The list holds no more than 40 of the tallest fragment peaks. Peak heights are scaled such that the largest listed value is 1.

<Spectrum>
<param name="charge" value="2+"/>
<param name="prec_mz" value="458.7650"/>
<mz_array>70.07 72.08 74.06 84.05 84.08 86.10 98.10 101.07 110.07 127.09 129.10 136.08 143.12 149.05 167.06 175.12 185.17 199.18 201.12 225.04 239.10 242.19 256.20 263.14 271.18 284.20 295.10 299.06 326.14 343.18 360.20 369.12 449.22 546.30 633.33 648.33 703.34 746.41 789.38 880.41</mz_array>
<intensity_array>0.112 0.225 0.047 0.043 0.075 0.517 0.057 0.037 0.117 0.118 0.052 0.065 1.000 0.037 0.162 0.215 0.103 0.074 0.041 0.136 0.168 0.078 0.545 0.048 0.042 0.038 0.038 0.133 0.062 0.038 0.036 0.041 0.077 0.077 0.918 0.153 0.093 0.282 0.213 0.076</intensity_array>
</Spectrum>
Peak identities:
| m/z | ion |
|---|---|
| 175.12 | y1 |
| 360.20 | y3 |
| 546.30 | y5 |
| 633.33 | y6 |
| 746.41 | y7 |
| 284.20 | b2 |
| 343.18 | y3-NH3 |
| 143.12 | a1 |
| 256.20 | a2 |
| 201.12 | internal LS |
| 72.08 | imm(V) |
| 84.05 | imm(Q-NH3) |
| 86.10 | imm(L/I) |
| 101.07 | imm(Q) |
Putative peptide: (+57.02)-LLSSVQGR
Confidence in the match: strong
Alternative assignments: none
Modifications: carbamidomethylation on the N-terminus; Formula: C38H69N13O13; Mass error: +1.8 ppm; Matched intensity: 63%; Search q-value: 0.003; Protein match: Aconitate hydratase B (acnB, Q9I2V5); Neutral mass: 915.515 Da

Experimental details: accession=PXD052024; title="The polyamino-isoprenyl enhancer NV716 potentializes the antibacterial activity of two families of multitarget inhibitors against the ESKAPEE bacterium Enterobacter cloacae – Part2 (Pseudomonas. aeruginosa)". Origin (species): Pseudomonas aeruginosa BWHPSA046. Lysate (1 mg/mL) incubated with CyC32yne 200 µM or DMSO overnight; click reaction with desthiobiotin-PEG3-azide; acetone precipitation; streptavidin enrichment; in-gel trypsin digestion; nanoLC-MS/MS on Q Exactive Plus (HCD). The sample: strain: PAO1; material: total cell lysate; extract: streptavidin enrichment of desthiobiotin-clicked proteins. Proteins were digested with trypsin. The mass spectrometer used for acquisition was Q Exactive Plus. Fragments with a clear isotope pattern were recalculated as singly charged ions.